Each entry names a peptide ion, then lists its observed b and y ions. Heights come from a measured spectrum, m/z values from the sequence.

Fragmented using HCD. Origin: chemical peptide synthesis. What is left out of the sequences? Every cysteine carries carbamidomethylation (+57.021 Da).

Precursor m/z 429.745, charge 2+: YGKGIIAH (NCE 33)
156.077	100 <y1>
221.092	4 <b2>
227.114	28 <y2>
319.703	10 <y6^2+>
340.198	13 <y3>
348.214	10 <y7^2+>
349.187	3 <b3>
406.208	7 <b4>
453.282	3 <y4>
510.303	29 <y5>
519.293	6 <b5>
632.377	2 <b6>
638.398	5 <y6>
695.420	15 <y7>
703.414	5 <b7>

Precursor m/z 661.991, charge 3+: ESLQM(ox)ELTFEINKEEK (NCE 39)
147.113	61 <y1>
217.082	30 <b2>
276.155	39 <y2>
330.166	6 <b3>
380.714	7 <y6^2+>
405.198	31 <y3>
445.235	10 <y7^2+>
458.225	6 <b4>
518.769	15 <y8^2+>
533.293	59 <y4>
569.293	21 <y9^2+>
605.260	8 <b5>
625.835	15 <y10^2+>
647.336	100 <y5>
690.356	8 <y11^2+>
760.420	68 <y6>
847.387	3 <b7>
889.463	66 <y7>
1036.531	55 <y8>
1137.579	60 <y9>
1250.663	17 <y10>
1379.705	7 <y11>

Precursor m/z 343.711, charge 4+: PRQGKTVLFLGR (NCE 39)
173.116	1 <y3^2+>
175.119	47 <y1>
232.140	100 <y2>
254.161	25 <b2>
284.172	9 <b5^2+>
334.696	15 <b6^2+>
345.224	90 <y3>
382.220	6 <b3>
384.230	7 <b7^2+>
439.241	11 <b4>
492.293	26 <y4>
567.336	26 <b5>
605.377	1 <y5>
668.384	7 <b6>
767.452	3 <b7>

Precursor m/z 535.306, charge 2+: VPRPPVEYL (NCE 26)
132.102	17 <y1>
197.128	1 <b2>
295.165	43 <y2>
323.705	2 <b6^2+>
353.230	6 <b3>
388.227	21 <b7^2+>
424.208	3 <y3>
469.758	18 <b8^2+>
485.771	13 <y8^2+>
547.335	1 <b5>
646.404	20 <b6>
717.382	7 <y6>
775.446	100 <b7>
873.483	4 <y7>
938.509	30 <b8>
970.536	9 <y8>

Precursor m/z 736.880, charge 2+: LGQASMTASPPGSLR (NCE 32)
171.113	15 <b2>
175.119	13 <y1>
288.203	4 <y2>
299.171	38 <b3>
370.208	10 <b4>
432.257	6 <y4>
529.309	10 <y5>
626.362	100 <y6>
713.394	57 <y7>
784.431	56 <y8>
847.398	5 <b9>
885.479	89 <y9>
1016.519	48 <y10>
1103.551	67 <y11>
1174.589	35 <y12>
1185.557	3 <b13>

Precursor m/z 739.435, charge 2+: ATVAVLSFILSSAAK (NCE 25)
173.092	5 <b2>
272.160	9 <b3>
343.198	39 <b4>
376.219	5 <y4>
442.266	25 <b5>
463.251	10 <y5>
555.350	15 <b6>
576.335	12 <y6>
642.382	14 <b7>
689.419	32 <y7>
789.451	5 <b8>
836.488	63 <y8>
923.520	100 <y9>
1036.604	68 <y10>
1135.672	25 <y11>
1206.709	17 <y12>
1305.778	7 <y13>

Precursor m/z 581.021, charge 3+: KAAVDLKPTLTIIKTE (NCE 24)
148.060	34 <y1>
200.139	9 <b2>
249.108	53 <y2>
271.176	6 <b3>
363.729	3 <b7^2+>
370.245	16 <b4>
377.203	19 <y3>
412.255	6 <b8^2+>
462.779	9 <b9^2+>
485.272	44 <b5>
490.287	25 <y4>
508.305	100 <y9^2+>
519.321	34 <b10^2+>
569.845	16 <b11^2+>
598.356	41 <b6>
626.387	28 <b12^2+>
628.895	62 <y11^2+>
682.929	19 <b13^2+>
686.408	16 <y12^2+>
704.419	34 <y6>
726.451	41 <b7>
735.943	12 <y13^2+>
746.977	28 <b14^2+>
771.461	31 <y14^2+>
806.980	59 <y15^2+>
817.503	9 <y7>
918.551	3 <y8>
1015.603	19 <y9>

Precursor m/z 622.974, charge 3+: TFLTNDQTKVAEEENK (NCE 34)
147.113	29 <y1>
249.123	100 <b2>
261.156	66 <y2>
362.207	8 <b3>
390.198	13 <y3>
519.241	27 <y4>
588.299	6 <y10^2+>
610.320	3 <b11^2+>
645.812	14 <y11^2+>
648.284	17 <y5>
702.834	31 <y12^2+>
719.321	59 <y6>
753.358	69 <y13^2+>
809.900	63 <y14^2+>
818.389	40 <y7>
820.384	9 <b7>
883.434	10 <y15^2+>
946.484	25 <y8>
1047.532	27 <y9>
1049.526	4 <b9>
1175.590	7 <y10>
1290.617	6 <y11>
1404.660	7 <y12>

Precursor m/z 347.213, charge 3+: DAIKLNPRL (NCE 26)
132.102	18 <y1>
187.071	17 <b2>
193.132	11 <y3^2+>
288.203	2 <y2>
370.742	82 <y6^2+>
385.256	58 <y3>
427.285	46 <y7^2+>
462.803	12 <y8^2+>
499.299	37 <y4>
541.334	2 <b5>
612.383	100 <y5>
740.478	22 <y6>

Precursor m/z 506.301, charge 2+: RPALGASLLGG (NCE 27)
133.061	13 <y2>
246.145	15 <y3>
327.190	5 <b7^2+>
383.732	13 <b8^2+>
438.282	2 <b4>
440.274	13 <b9^2+>
468.785	8 <b10^2+>
566.341	4 <b6>
653.373	25 <b7>
766.457	100 <b8>
879.541	20 <b9>

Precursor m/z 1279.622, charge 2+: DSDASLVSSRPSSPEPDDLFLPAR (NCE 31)
343.209	22 <y3>
716.445	89 <y6>
831.472	56 <y7>
1018.480	11 <b10>
1043.552	22 <y9>
1121.079	100 <y21^2+>
1222.109	78 <y23^2+>
1515.692	22 <b15>
1540.764	22 <y14>
1727.772	22 <b17>
1842.799	22 <b18>

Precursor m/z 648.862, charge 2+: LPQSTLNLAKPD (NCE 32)
134.045	9 <y1>
211.144	7 <b2>
231.098	100 <y2>
339.203	5 <b3>
359.193	14 <y3>
426.235	5 <b4>
430.230	8 <y4>
527.282	4 <b5>
543.314	4 <y5>
592.320	34 <y11^2+>
657.357	3 <y6>
754.409	8 <b7>
770.441	4 <y7>
867.493	5 <b8>
871.488	4 <y8>
938.531	8 <b9>
958.520	10 <y9>
1066.625	6 <b10>
1086.579	6 <y10>
1183.632	3 <y11>

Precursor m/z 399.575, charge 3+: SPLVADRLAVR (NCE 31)
175.119	18 <y1>
185.092	10 <b2>
298.176	4 <b3>
307.708	14 <y5^2+>
345.224	2 <y3>
365.222	2 <y6^2+>
400.741	29 <y7^2+>
450.275	82 <y8^2+>
458.309	3 <y4>
506.817	100 <y9^2+>
511.803	2 <b10^2+>
555.343	13 <y10^2+>